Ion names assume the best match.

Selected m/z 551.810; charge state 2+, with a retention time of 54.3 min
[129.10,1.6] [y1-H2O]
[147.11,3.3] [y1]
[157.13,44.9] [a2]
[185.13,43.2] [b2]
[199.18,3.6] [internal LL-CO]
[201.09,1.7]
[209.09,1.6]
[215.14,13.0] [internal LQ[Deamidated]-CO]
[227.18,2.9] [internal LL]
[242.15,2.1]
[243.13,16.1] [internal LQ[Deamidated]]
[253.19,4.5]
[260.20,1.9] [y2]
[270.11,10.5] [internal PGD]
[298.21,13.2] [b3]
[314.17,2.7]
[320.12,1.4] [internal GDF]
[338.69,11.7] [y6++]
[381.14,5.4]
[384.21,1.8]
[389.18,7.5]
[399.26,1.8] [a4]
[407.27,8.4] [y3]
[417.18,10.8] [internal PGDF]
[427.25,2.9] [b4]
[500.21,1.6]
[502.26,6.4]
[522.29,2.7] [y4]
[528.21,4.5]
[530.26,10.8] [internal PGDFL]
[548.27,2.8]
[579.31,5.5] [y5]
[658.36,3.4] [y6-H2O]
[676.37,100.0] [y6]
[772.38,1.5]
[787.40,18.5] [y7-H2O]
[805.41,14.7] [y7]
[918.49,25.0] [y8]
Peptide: ALLQ[Deamidated]PGDFLK
P(correct): 99%
Molecular formula: C52H83N11O15
Calculated mass: 1101.6070 Da
Backbone bonds with an ion: 8 of 9
Measured neutral mass: 1101.605 Da

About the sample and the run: The sample analysed here came from Homo sapiens. Proteolytic enzyme: trypsin. Fragmentation: HCD.